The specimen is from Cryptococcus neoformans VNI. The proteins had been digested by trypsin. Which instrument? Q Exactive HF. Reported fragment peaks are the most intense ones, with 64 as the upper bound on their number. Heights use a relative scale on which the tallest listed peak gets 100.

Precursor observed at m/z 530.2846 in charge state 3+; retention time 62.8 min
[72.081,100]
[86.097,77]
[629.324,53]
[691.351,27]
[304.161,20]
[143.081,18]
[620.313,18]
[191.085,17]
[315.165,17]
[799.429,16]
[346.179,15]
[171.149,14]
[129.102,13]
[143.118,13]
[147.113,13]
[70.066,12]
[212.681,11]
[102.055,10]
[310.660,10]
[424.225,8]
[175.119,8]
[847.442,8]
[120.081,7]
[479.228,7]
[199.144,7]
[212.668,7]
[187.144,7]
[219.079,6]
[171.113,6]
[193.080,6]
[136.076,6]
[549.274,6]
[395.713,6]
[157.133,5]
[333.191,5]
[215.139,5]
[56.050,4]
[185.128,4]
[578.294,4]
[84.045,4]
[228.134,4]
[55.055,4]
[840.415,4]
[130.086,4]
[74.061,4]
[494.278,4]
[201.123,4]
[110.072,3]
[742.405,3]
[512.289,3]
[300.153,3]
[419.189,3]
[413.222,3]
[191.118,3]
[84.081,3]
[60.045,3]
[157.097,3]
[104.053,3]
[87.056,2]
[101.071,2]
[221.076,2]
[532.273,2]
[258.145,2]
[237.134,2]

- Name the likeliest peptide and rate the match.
  HVSPAGAAVGLPLDER (prob. 0.99)

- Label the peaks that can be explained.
    72.081 V immonium
  86.097 L/I immonium
  629.324 y5
  691.351 b8
  304.161 y2
  143.081 internal AA
  620.313 b7
  315.165 y5++
  799.429 y7
  346.179 b8++
  129.102 internal VG-CO
  143.118 internal AV-CO
  70.066 P immonium
  102.055 E immonium
  310.660 b7++
  424.225 b10++
  175.119 y1
  847.442 b10
  171.113 internal AV
  549.274 b6
  395.713 b9++
  84.045 E-H2O immonium
  228.134 internal AVG
  110.072 H immonium
  742.405 y6
  419.189 y3
  60.045 S immonium
  157.097 internal VG
  532.273 y4
  237.134 b2

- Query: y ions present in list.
  y1, y2, y3, y4, y5, y6 and y7.

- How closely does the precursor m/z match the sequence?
  The error is -3.1 ppm relative to the theoretical m/z of 530.2862.